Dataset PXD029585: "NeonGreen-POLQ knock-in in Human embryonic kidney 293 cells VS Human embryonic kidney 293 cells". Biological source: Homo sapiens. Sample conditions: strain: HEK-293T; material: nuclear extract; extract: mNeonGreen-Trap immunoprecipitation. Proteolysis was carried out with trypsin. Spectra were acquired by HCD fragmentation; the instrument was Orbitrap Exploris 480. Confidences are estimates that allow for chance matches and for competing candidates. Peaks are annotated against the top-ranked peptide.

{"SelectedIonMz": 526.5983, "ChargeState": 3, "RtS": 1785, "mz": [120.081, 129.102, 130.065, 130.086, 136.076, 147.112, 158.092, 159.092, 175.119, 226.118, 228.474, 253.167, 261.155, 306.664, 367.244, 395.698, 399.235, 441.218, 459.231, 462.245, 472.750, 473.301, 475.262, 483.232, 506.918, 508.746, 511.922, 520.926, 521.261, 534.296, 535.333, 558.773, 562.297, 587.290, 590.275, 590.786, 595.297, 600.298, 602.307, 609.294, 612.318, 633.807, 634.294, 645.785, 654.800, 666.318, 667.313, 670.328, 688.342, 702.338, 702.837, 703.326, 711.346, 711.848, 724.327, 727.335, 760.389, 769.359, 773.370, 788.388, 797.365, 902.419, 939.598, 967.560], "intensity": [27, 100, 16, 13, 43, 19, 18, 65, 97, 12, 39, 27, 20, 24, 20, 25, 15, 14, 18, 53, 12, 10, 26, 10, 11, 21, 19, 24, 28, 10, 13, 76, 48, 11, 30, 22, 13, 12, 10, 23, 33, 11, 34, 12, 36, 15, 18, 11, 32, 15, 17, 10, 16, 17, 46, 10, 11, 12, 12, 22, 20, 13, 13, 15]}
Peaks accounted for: y1+ at 175.119, y3+ at 462.245, y5+ at 634.294, y6++ at 395.698, y8++ at 508.746, y9++ at 590.275, y10++ at 654.800, b3+ at 399.235, b4+ at 562.297, b6+ at 788.388, b7++ at 472.750, b9++ at 558.773, b10++ at 609.294, b11++ at 702.338, y1-NH3+ at 158.092, y6-NH3+ at 773.370, y7-NH3+ at 902.419, b2-NH3+ at 253.167, b10-H2O++ at 600.298, precursor-NH3+++ at 520.926, imm. Y at 136.076, imm. W at 159.092, precursor-NH3+++ iso1 at 521.261, b11++ iso1 at 702.837
Assignment: IREYPERGDTWR, confident
Mods: none | Chemical formula: C69H104N22O21 | Precursor error: -1.0 ppm | Share of listed intensity explained: 50% | Backbone bonds with an ion: 8 of 11 | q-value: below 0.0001 | Protein match: YLP motif-containing protein 1 (YLPM1, P49750) | Protein's organism: Homo sapiens | Neutral mass: 1576.773 Da | Stretches of unproven order: I1-R2, P5-E6, G8-D9